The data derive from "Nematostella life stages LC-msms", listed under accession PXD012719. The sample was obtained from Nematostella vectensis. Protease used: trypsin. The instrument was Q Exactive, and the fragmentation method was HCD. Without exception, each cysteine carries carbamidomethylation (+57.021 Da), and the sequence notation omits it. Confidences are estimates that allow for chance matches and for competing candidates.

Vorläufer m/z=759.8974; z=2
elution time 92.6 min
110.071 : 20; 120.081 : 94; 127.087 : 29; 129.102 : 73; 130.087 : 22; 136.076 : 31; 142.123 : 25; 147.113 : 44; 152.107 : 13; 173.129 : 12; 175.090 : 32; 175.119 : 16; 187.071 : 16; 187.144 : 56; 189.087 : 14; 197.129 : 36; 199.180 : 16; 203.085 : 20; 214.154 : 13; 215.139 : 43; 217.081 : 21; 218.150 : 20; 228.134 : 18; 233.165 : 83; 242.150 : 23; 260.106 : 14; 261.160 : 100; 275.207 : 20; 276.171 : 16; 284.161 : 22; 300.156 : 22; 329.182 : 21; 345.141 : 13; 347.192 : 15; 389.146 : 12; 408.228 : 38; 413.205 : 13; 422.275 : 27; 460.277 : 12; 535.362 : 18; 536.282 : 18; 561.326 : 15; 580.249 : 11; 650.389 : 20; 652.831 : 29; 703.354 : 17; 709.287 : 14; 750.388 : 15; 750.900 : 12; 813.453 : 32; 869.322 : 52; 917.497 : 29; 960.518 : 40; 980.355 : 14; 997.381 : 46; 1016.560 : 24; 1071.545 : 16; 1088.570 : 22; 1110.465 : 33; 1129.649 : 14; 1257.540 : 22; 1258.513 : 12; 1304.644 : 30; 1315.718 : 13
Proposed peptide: LTSEQFYDIFKK
Estimated confidence: near certain
PTMs: none
Bond coverage: 10 of 11
Source protein: EF-hand domain-containing protein (NEMVEDRAFT_v1g236565, A7RRJ5)
Measured neutral mass: 1517.780 Da
Identified fragments:
110.071 : 20 = ?; 120.081 : 94 = immonium F; 127.087 : 29 = ?; 129.102 : 73 = y1-18; 130.087 : 22 = y1-17; 136.076 : 31 = immonium Y; 142.123 : 25 = ?; 147.113 : 44 = y1; 152.107 : 13 = ?; 173.129 : 12 = ?; 175.090 : 32 = ?; 175.119 : 16 = ?; 187.071 : 16 = ?; 187.144 : 56 = a2; 189.087 : 14 = ?; 197.129 : 36 = b2-18; 199.180 : 16 = ?; 203.085 : 20 = ?; 214.154 : 13 = ?; 215.139 : 43 = b2; 217.081 : 21 = ?; 218.150 : 20 = ?; 228.134 : 18 = ?; 233.165 : 83 = ?; 242.150 : 23 = ?; 260.106 : 14 = ?; 261.160 : 100 = ?; 275.207 : 20 = y2; 276.171 : 16 = ?; 284.161 : 22 = b3-18; 300.156 : 22 = ?; 329.182 : 21 = ?; 345.141 : 13 = int(SEQ); 347.192 : 15 = ?; 389.146 : 12 = ?; 408.228 : 38 = ?; 413.205 : 13 = b4-18; 422.275 : 27 = y3; 460.277 : 12 = ?; 535.362 : 18 = y4; 536.282 : 18 = y8-17^2; 561.326 : 15 = ?; 580.249 : 11 = ?; 650.389 : 20 = y5; 652.831 : 29 = y10^2; 703.354 : 17 = y11^2; 709.287 : 14 = ?; 750.388 : 15 = ?; 750.900 : 12 = prec-18^2; 813.453 : 32 = y6; 869.322 : 52 = ?; 917.497 : 29 = ?; 960.518 : 40 = y7; 980.355 : 14 = ?; 997.381 : 46 = ?; 1016.560 : 24 = ?; 1071.545 : 16 = y8-17; 1088.570 : 22 = y8; 1110.465 : 33 = ?; 1129.649 : 14 = ?; 1257.540 : 22 = ?; 1258.513 : 12 = ?; 1304.644 : 30 = y10; 1315.718 : 13 = ?